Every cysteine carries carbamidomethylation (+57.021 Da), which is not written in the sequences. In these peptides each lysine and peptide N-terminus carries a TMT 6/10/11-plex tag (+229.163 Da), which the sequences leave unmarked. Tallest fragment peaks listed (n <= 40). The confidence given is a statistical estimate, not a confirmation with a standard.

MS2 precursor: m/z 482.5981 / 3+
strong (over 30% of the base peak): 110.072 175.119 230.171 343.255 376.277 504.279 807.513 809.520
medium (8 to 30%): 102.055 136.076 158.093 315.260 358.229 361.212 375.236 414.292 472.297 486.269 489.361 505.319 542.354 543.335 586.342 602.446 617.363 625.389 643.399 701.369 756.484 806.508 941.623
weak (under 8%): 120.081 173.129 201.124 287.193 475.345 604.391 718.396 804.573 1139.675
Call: LENDQIESLR (prob. 0.99)
Formula: C58[13C]4H105N16[15N]O22
Calculated mass: 1444.7725 Da
Error: +0.0 ppm
Intensity explained: 44%
Bond coverage: 8 of 9
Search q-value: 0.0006
Neutral mass: 1444.772 Da
Order taken from the database: S8-L9
Fragment assignments: 175.119 y(1); 375.236 y(3); 504.279 y(4); 617.363 y(5); 343.255 b(1); 472.297 b(2); 586.342 b(3); 701.369 b(4); 158.093 y(1)-NH3; 486.269 y(4)-H2O; 315.260 a(1); 102.055 immonium E; 230.171 intact tag

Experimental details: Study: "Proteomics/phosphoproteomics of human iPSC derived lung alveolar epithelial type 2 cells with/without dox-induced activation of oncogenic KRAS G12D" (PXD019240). The sample was sourced from Homo sapiens. Conditions of this sample: strain: iPSC line with NKX2-1 GFP and SFTPC tdTomato reporters; material: iPSC-derived alveolar epithelial type 2 cells; genotype: doxycycline-inducible KRAS G12D in AAVS1; extract: whole proteome; tmt mix: doxycycline vs vehicle. For digestion, trypsin was used. Data were collected on Q Exactive HF-X. Note that fragments of known charge are reported as if singly charged.